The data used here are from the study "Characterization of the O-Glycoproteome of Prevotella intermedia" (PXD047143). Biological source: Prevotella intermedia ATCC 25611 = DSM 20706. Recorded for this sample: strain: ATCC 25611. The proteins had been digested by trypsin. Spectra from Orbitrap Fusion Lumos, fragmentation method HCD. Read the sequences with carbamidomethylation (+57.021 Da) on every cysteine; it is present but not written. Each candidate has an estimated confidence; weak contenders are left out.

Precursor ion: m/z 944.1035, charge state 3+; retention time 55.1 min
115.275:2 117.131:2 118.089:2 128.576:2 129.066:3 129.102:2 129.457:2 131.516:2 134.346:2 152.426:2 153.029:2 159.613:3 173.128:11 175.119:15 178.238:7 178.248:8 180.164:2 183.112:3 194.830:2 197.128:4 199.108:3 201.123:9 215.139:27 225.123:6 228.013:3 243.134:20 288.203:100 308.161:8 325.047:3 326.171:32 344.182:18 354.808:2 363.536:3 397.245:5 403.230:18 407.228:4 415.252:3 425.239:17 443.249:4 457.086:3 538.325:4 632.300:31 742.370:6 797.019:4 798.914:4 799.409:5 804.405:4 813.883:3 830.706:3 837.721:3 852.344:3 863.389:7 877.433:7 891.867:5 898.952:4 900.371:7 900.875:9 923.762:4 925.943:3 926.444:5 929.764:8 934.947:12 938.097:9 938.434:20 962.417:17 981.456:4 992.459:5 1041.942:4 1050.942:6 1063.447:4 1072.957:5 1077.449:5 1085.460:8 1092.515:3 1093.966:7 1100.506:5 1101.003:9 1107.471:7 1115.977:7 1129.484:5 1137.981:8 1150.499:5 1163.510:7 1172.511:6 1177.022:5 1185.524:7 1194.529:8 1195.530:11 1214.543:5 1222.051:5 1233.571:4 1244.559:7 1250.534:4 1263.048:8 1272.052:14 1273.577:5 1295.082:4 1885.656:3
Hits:
1) ELTVLSSSLTPPFTIEDNTDGGDDLR with a calcium ion in place of two protons (+37.947 Da) (unlocalised), probability 40%
2) none of these, probability 60%
Measured neutral mass: 2829.289 Da
Identified fragments: 173.128 = TV-CO internal, 175.119 = y1, 183.112 = TV-H2O internal, 199.108 = TP internal, 201.123 = TV internal, 215.139 = a2, 225.123 = b2-H2O, 243.134 = b2, 288.203 = y2, 326.171 = b3-H2O, 344.182 = b3, 403.230 = y3, 415.252 = a4, 425.239 = b4-H2O, 443.249 = b4, 538.325 = b5-H2O, 632.300 = y6, 863.389 = y24(3+), 891.867 = y16-NH3(2+), 900.371 = y16(2+), 900.875 = y16(2+) iso1, 938.097 = parent-H2O(3+), 938.434 = parent-NH3(3+), 962.417 = y9, 1041.942 = y19-H2O(2+), 1077.449 = y10, 1085.460 = y20-H2O(2+), 1129.484 = y21-NH3(2+), 1137.981 = y21(2+), 1185.524 = y22-H2O(2+), 1194.529 = y22(2+)